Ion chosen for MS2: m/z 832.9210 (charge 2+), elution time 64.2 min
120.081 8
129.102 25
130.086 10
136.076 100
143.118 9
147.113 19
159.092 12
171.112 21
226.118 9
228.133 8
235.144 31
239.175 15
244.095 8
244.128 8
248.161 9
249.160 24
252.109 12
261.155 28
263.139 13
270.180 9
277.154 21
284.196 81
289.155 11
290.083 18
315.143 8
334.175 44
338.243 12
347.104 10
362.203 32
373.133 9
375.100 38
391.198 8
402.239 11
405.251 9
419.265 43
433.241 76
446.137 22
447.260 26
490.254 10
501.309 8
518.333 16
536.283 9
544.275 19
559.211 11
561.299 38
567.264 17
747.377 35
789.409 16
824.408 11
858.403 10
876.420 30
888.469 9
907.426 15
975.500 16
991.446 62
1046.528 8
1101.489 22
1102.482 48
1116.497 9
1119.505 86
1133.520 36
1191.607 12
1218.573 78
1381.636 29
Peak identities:
y1 147.113
y2 261.155
y3 362.203
y4 433.241
y5 561.299
y6 747.377
y7 876.420
y8 991.446
y9 1119.505
y10 1218.573
y11 1381.636
b2 171.112
b3 284.196
b4 447.260
b7 789.409
y1-H2O 129.102
y1-NH3 130.086
y2-NH3 244.128
y5-NH3 544.275
y7-H2O 858.403
y9-H2O 1101.489
y9-NH3 1102.482
a2 143.118
a4 419.265
parent-NH3^2 824.408
int. VQ 228.133
int. YV-CO 235.144
int. QD 244.095
int. LY-CO 249.160
int. YV 263.139
int. LY 277.154
int. WQ 315.143
int. GLY 334.175
int. QDE 373.133
int. YVQ 391.198
int. QDEW 559.211
imm(Y) 136.076
imm(W) 159.092
Best match: LGLYVQDEWQATNK
How sure: confident, 99%
Modifications: none
Calculated mass: 1663.8206 Da
Intensity explained: 76%
Bond coverage: 12 of 13
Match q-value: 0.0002
Protein: OmpA-related protein (PBR_2166, D8DWT8)
Location: 566-579
Residues the ladder does not order: L1-G2

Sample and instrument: Sample source (organism): Segatella baroniae B14. Experimental condition: strain: B14; material: cells; medium: M2-B. The digest was prepared with trypsin. The instrument in this experiment was Q Exactive HF; ions were fragmented by HCD.